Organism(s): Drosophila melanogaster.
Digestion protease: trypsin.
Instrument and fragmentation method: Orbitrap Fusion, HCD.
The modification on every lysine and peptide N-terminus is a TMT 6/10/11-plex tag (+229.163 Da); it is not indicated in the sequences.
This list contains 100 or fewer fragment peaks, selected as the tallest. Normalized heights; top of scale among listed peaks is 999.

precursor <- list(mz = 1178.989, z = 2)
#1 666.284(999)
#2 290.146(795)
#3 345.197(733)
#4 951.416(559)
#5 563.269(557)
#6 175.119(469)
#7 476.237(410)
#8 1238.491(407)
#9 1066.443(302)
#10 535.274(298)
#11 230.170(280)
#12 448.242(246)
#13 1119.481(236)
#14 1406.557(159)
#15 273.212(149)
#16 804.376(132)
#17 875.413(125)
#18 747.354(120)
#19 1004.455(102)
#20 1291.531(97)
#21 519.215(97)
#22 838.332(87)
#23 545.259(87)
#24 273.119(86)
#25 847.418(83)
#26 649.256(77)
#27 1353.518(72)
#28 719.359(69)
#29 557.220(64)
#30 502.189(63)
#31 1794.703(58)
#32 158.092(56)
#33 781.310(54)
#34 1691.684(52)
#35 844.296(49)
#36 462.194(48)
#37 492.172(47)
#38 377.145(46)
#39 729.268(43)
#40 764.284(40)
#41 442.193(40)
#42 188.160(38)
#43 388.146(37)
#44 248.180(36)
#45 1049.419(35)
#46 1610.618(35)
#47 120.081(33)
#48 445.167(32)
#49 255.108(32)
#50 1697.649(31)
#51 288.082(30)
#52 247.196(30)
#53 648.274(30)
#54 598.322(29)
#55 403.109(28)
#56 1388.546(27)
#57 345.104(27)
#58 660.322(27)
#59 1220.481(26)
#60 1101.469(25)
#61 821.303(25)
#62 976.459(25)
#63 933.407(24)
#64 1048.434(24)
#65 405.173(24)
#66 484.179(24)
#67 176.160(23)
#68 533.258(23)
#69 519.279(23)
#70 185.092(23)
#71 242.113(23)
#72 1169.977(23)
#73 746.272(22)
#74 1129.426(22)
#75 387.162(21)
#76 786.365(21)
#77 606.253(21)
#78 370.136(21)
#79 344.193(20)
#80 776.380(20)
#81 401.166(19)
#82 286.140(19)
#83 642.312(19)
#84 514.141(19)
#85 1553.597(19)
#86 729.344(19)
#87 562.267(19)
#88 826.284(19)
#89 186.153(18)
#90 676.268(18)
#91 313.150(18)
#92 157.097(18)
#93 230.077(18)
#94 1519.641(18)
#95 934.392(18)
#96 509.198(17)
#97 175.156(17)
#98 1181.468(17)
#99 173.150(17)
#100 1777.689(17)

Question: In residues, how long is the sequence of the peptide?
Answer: 21 amino acid residues.

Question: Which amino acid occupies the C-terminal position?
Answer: Arginine [R].

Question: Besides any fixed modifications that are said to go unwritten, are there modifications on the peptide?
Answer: None.

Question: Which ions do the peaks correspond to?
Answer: 175.119 -> y1; 290.146 -> y2; 405.173 -> y3; 462.194 -> y4; 519.215 -> y5; 666.284 -> y6; 781.310 -> y7; 838.332 -> y8; 951.416 -> y9; 1066.443 -> y10; 1181.468 -> y11; 1238.491 -> y12; 1353.518 -> y13; 1553.597 -> y15; 1610.618 -> y16; 1697.649 -> y17; 1794.703 -> y18; 345.197 -> b1; 476.237 -> b2; 563.269 -> b3; 660.322 -> b4; 747.354 -> b5; 804.376 -> b6; 875.413 -> b7; 1004.455 -> b8; 1119.481 -> b9; 1291.531 -> b11; 1406.557 -> b12; 1519.641 -> b13; 1691.684 -> b15; 158.092 -> y1-NH3; 273.119 -> y2-NH3; 387.162 -> y3-H2O; 388.146 -> y3-NH3; 445.167 -> y4-NH3; 502.189 -> y5-NH3; 648.274 -> y6-H2O; 649.256 -> y6-NH3; 764.284 -> y7-NH3; 821.303 -> y8-NH3; 933.407 -> y9-H2O; 934.392 -> y9-NH3; 1048.434 -> y10-H2O; 1049.419 -> y10-NH3; 1220.481 -> y12-H2O; 1777.689 -> y18-NH3; 545.259 -> b3-H2O; 642.312 -> b4-H2O; 729.344 -> b5-H2O; 786.365 -> b6-H2O; 1101.469 -> b9-H2O; 1388.546 -> b12-H2O; 448.242 -> a2; 535.274 -> a3; 719.359 -> a5; 776.380 -> a6; 847.418 -> a7; 976.459 -> a8; 1169.977 -> precursor-H2O++; 157.097 -> internal SP-CO; 185.092 -> internal SP; 230.077 -> internal GGD; 242.113 -> internal PSG; 286.140 -> internal DLG; 288.082 -> internal DGD; 313.150 -> internal PSGA; 345.104 -> internal GGDD; 377.145 -> internal GDFG; 401.166 -> internal GDDL; 403.109 -> internal DGDD; 442.193 -> internal PSGAE; 557.220 -> internal PSGAED; 120.081 -> imm. F; 230.170 -> tag ion

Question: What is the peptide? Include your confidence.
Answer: {"DMSPSGAEDGDDLGDFGGDDR": "99%"}

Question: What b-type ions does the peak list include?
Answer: b1, b2, b3, b4, b5, b6, b7, b8, b9, b11, b12, b13 and b15.

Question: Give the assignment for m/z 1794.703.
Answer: m/z 1794.703: y18, the last 18 residues (PSGAEDGDDLGDFGGDDR), charge 1+.